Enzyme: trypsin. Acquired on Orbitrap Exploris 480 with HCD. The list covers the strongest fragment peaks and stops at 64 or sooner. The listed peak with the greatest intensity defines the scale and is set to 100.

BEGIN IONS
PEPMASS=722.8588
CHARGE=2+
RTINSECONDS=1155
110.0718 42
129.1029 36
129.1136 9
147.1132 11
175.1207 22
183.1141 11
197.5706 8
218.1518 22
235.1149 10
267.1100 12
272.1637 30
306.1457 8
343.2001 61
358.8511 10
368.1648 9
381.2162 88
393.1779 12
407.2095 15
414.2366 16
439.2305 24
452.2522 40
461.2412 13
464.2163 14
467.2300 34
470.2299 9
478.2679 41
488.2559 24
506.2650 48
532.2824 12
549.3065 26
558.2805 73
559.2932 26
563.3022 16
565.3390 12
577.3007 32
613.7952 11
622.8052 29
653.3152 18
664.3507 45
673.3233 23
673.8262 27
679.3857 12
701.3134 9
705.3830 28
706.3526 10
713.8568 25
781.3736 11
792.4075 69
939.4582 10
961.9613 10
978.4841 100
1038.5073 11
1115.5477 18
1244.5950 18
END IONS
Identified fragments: 175.1207 y(1)+ +R, 407.2095 y(3)+ +MT, 563.3022 y(5)+ +GV, 664.3507 y(6)+ +T, 792.4075 y(7)+ +Q, 978.4841 y(8)+ +W, 1115.5477 y(9)+ +H, 558.2805 y(9)++, 1244.5950 y(10)+ +E, 622.8052 y(10)++, 673.3233 y(11)++ +T, 467.2300 b(4)+, 653.3152 b(5)+ +W, 781.3736 b(6)+ +Q, 939.4582 b(8)+ +TG, 470.2299 b(8)++, 1038.5073 b(9)+ +V, 613.7952 y(10)-H2O++, 183.1141 b(2)-H2O+, 439.2305 a(4)+, 713.8568 precursor-H2O++, 267.1100 internal-EH, 110.0718 H immonium, 129.1136 R immonium, 673.8262 y(11)++ 13C
Match: VTEHWQTGVMTR, confident
PTMs: none
Precursor mass error: +7.0 ppm
Share of listed intensity explained: 50%
Bond coverage: 10 of 11
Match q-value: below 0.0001
Protein: Formate dehydrogenase-N subunit alpha (fdnG, A0A4P6HN14)
Location: 684-695
Measured neutral mass: 1443.703 Da
Order not fixed by the main ion series: M10-T11